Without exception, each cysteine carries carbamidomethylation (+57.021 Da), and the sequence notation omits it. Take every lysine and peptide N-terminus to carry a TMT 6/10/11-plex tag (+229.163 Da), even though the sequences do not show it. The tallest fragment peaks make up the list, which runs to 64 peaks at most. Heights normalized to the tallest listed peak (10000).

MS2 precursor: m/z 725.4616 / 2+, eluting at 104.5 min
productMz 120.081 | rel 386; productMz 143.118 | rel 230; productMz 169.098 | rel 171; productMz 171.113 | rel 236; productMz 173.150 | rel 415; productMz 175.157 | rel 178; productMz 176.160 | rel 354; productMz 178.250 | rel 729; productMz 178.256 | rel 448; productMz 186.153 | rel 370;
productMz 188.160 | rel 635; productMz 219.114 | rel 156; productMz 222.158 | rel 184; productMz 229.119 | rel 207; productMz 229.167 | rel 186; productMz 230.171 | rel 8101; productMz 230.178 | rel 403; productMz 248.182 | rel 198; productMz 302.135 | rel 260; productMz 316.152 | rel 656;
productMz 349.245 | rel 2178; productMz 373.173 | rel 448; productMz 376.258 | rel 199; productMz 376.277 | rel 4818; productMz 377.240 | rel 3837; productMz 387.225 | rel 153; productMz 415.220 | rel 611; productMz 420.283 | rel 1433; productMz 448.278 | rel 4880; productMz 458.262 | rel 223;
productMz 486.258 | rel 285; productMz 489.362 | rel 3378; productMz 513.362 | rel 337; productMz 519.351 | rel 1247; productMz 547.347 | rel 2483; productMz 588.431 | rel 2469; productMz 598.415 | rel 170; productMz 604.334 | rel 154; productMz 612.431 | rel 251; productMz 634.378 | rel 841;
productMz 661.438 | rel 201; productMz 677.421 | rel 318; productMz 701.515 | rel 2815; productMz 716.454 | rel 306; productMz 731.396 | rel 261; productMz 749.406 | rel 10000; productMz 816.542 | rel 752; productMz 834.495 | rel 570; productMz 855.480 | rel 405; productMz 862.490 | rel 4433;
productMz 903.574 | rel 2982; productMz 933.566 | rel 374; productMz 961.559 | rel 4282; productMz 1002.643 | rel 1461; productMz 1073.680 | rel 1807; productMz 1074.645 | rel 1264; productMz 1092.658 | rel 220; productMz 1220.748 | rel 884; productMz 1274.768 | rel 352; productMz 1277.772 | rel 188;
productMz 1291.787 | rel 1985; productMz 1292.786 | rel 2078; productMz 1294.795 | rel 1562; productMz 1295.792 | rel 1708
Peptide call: FAVSDIVIK
Estimated confidence: very strong
Modified residues: only the fixed ones
Molecular formula: C63[13C]8H118N12[15N]2O17
Precursor mass error: +5.4 ppm
Share of listed intensity explained: 81%
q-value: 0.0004
Measured neutral mass: 1448.909 Da
Annotation: 120.081 F immonium, 143.118 internal AV-CO, 171.113 internal AV, 229.119 internal DI, 230.171 whole tag, 302.135 internal VSD, 316.152 internal SDI, 349.245 a(1), 373.173 internal AVSD, 376.277 y(1), 377.240 b(1), 415.220 internal VSDI, 420.283 a(2), 448.278 b(2), 489.362 y(2), 519.351 a(3), 547.347 b(3), 588.431 y(3), 634.378 b(4), 701.515 y(4), 716.454 p-H2O++, 731.396 b(5)-H2O, 749.406 b(5), 816.542 y(5), 834.495 a(6), 862.490 b(6), 903.574 y(6), 933.566 a(7), 961.559 b(7), 1002.643 y(7), 1073.680 y(8), 1074.645 b(8)

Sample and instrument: Organism of origin: Desulfitobacterium hafniense DCB-2. Conditions of this sample: strain: DCB-2; material: cells; extract: OFF-Gel peptide fraction; fraction: 06. The proteins underwent trypsin digestion. Instrument: Orbitrap Fusion Lumos; fragmentation: HCD.